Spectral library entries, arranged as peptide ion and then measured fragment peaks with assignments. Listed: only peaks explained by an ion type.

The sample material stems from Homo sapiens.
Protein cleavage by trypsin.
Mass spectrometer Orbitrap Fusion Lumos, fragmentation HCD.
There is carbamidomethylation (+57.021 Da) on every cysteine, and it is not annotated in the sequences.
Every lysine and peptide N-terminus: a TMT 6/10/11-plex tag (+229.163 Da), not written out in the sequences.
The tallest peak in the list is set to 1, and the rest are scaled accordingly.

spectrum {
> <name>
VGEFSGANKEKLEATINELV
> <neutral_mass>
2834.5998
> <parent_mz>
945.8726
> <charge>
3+
No.;Ion m/z;Abund;Annotation
1;230.170;1.000;tag ion
2;231.171;0.199;y2
3;301.243;0.231;a1
4;329.237;0.391;b1
5;515.306;0.362;b3
6;739.404;0.210;b10^2
7;744.430;0.652;y11^2
8;918.032;0.350;b11^2
9;939.866;0.364;precursor-H2O^3
10;1039.100;0.528;b13^2
11;1074.602;0.606;b14^2
12;1116.148;0.265;b15-H2O^2
13;1125.130;0.566;b15^2
14;1238.698;0.496;b17^2
15;1303.227;0.277;b18^2
}
Match confidence: 99%

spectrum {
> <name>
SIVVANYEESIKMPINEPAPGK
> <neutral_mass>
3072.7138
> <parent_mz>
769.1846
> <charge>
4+
No.;Ion m/z;Abund;Annotation
1;136.075;0.222;imm Y
2;141.102;0.085;int(PA-CO)
3;169.096;0.046;int(PA)
4;230.170;0.333;tag ion
5;244.093;0.036;int(NE)
6;265.679;0.556;y3^2
7;317.203;0.043;b1
8;325.187;0.063;int(PIN)
9;349.724;0.034;y5^2
10;376.277;0.192;y1
11;430.288;0.135;b2
12;433.298;0.317;y2
13;454.231;0.067;int(PINE)
14;489.304;0.068;int(KM)
15;501.365;0.032;a3
16;529.356;0.329;b3
17;530.352;1.000;y3
18;558.382;0.063;int(SIK)
19;601.391;0.121;y4
20;628.427;0.350;b4
21;687.429;0.054;int(ESIK)
22;698.444;0.401;y5
23;699.458;0.343;b5
24;813.508;0.375;b6
25;820.487;0.081;y11^2
26;896.523;0.280;b12^2
27;920.544;0.035;y13^2
28;941.534;0.044;y7
29;953.527;0.037;b13-NH3^2
30;962.044;0.237;b13^2
31;976.568;0.100;b7
32;1067.108;0.045;b15^2
33;1105.610;0.065;b8
34;1124.132;0.065;b16^2
35;1151.671;0.057;y9
36;1188.658;0.074;b17^2
37;1234.650;0.043;b9
38;1321.695;0.035;b10
}
Match confidence: 99%

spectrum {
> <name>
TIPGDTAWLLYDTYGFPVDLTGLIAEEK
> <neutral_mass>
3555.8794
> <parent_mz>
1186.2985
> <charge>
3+
No.;Ion m/z;Abund;Annotation
1;120.081;0.174;imm F
2;136.075;0.198;imm Y
3;159.091;0.583;imm W
4;169.134;0.156;int(PV-CO)
5;197.128;0.100;int(PV)
6;230.170;0.198;tag ion
7;312.156;0.278;int(PVD)
8;376.276;0.337;y1
9;444.304;0.331;b2
10;505.316;0.184;y2
11;634.361;0.152;y3
12;705.399;0.608;y4
13;713.401;0.295;b5
14;814.449;0.145;b6
15;818.484;0.281;y5
16;885.488;1.000;b7
17;988.575;0.296;y7
18;1071.570;0.547;b8
19;1089.637;0.185;y8
20;1184.652;0.475;b9
21;1202.714;0.178;y9
22;1297.738;0.344;b10
23;1513.864;0.566;y12
}
Match confidence: 99%

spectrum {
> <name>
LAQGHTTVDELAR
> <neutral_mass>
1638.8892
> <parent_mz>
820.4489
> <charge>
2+
No.;Ion m/z;Abund;Annotation
1;158.092;0.094;y1-NH3
2;173.128;0.043;int(TV-CO)
3;175.119;0.450;y1
4;201.123;0.041;int(TV)
5;229.129;0.091;y2-NH3
6;230.170;0.621;tag ion
7;246.156;1.000;y2
8;315.260;0.117;a1
9;343.255;0.202;b1
10;359.241;0.073;y3
11;414.293;0.131;b2
12;460.762;0.061;b7-H2O^2
13;488.284;0.302;y4
14;514.355;0.047;a3
15;542.349;0.086;b3
16;576.816;0.131;b9^2
17;599.373;0.073;b4
18;641.337;0.114;b10^2
19;697.872;0.043;b11^2
20;708.438;0.067;a5
21;736.433;0.061;b5
22;811.444;0.169;precursor-H2O^2
23;904.469;0.065;y8
24;1041.526;0.047;y9
25;1098.554;0.163;y10
26;1152.621;0.093;b9
27;1209.591;0.049;y11-NH3
28;1226.607;0.078;y11
29;1297.647;0.152;y12
}
Match confidence: 99%

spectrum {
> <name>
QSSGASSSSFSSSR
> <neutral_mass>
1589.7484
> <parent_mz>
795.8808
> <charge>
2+
No.;Ion m/z;Abund;Annotation
1;120.080;0.234;imm F
2;158.091;0.123;y1-NH3
3;175.118;0.445;y1
4;230.168;0.721;tag ion
5;245.124;0.203;y2-NH3
6;262.149;0.160;y2
7;330.232;0.387;a1
8;358.227;0.531;b1
9;445.258;0.196;b2
10;532.286;0.199;b3
11;589.313;0.189;b4
12;660.346;0.269;b5
13;747.376;0.175;b6
14;786.870;1.000;precursor-H2O^2
15;844.380;0.240;y8
16;931.398;0.162;y9
17;990.465;0.284;b9-H2O
18;1002.427;0.136;y10
19;1008.472;0.360;b9
20;1059.467;0.226;y11
21;1146.482;0.345;y12
22;1233.520;0.760;y13
}
Match confidence: 99%